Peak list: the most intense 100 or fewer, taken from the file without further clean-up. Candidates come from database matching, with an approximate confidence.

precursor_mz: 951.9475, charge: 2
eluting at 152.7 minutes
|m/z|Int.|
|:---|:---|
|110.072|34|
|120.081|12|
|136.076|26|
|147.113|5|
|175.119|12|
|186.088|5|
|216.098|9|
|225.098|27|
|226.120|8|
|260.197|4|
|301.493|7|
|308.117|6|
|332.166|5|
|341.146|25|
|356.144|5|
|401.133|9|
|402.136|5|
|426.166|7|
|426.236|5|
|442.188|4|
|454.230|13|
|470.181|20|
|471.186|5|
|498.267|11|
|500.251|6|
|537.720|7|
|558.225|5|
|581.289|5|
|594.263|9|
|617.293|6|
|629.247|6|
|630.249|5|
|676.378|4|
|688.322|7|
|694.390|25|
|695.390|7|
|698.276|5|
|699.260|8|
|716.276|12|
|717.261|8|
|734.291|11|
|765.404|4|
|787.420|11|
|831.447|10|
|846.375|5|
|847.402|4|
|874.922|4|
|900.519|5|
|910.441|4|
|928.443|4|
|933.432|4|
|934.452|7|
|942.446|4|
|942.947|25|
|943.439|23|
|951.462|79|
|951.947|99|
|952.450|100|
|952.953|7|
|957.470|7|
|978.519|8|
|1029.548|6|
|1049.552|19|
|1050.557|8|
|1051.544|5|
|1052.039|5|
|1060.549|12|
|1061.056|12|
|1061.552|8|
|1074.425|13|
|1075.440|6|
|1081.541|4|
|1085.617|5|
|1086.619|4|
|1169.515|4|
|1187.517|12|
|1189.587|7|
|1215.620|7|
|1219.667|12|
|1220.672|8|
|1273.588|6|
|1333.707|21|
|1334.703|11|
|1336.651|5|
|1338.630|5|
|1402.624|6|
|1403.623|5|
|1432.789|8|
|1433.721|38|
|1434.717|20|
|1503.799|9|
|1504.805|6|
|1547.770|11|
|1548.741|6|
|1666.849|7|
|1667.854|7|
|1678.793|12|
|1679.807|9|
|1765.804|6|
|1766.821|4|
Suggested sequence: HSMNPFC[Carbamidomethyl]EIAVE[Methyl]EAVR, probability 0.40; else HSMNPFC[Carbamidomethyl]EIAVEE[Methyl]AVR, probability 0.40
The site of the modification is ambiguous.
Matched peaks, assuming the first: {"175.119": "y1", "787.420": "y7", "900.519": "y8", "1029.548": "y9", "1189.587": "y10", "1336.651": "y11", "1433.721": "y12", "1547.770": "y13", "1678.793": "y14", "1765.804": "y15", "225.098": "b2", "356.144": "b3", "470.181": "b4", "1187.517": "b10", "594.263": "b10^2", "442.188": "a4", "942.947": "precursor-H2O^2", "951.947": "precursor^2", "110.072": "imm H", "120.081": "imm F", "471.186": "b4+i", "952.450": "precursor^2+i", "952.953": "precursor^2+2i", "1434.717": "y12+i", "1679.807": "y14+i", "1766.821": "y15+i"}

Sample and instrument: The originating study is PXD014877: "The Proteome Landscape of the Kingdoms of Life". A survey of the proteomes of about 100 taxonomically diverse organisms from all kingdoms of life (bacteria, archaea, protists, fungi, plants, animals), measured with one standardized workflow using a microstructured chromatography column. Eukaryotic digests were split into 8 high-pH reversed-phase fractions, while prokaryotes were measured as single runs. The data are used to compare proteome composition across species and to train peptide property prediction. Conditions of this sample: organism: Gallus gallus; fraction: high-pH fraction 7. Enzymatic digestion was performed using trypsin. Fragmentation was carried out by HCD, with Q Exactive as the instrument.